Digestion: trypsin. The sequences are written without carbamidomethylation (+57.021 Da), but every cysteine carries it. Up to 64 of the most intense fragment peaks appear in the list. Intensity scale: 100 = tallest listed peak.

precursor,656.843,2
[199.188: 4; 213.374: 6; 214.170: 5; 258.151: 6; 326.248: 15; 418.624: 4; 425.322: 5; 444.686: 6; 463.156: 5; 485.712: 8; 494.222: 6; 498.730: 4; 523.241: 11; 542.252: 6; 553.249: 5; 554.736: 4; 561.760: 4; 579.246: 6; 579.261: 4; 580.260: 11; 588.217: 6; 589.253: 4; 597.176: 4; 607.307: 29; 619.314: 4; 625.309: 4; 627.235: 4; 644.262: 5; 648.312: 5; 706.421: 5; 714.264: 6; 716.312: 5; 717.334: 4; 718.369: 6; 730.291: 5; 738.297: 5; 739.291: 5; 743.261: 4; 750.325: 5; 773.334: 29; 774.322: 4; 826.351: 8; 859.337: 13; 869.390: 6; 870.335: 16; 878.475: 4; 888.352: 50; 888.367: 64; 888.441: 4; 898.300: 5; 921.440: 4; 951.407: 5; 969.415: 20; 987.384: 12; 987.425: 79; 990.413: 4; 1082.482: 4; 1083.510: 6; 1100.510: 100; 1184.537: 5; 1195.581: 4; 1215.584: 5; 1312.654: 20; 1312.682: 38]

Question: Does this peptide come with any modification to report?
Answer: Modifications to report: none.

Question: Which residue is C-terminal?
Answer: Lysine, i.e. K.

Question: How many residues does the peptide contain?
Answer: Residues: 12.

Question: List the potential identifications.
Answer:
1. VLIVDGHGSCQK [near certain, 99%]

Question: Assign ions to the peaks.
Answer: y5 at 579.261 | y6 at 716.312 | y7 at 773.334 | y8 at 888.367 | y8 2+ at 444.686 | y9 at 987.425 | y9 2+ at 494.222 | y10 at 1100.510 | y11 2+ at 607.307 | b3 at 326.248 | b9 at 878.475 | y8-H2O at 870.335 | y9-H2O at 969.415 | y9-NH3 2+ at 485.712 | y10-NH3 at 1083.510 | y10-NH3 2+ at 542.252 | y11-H2O at 1195.581 | precursor-NH3 2+ at 648.312

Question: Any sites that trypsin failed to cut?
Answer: The peptide contains none.

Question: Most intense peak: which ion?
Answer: The signal at m/z 1100.510 corresponds to y10, namely the last 10 residues (IVDGHGSCQK), charge 1+.

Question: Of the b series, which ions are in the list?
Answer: b3 and b9.

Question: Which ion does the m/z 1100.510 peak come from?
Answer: m/z 1100.510 is assigned as y10, that is, the last 10 residues (IVDGHGSCQK), charge 1+.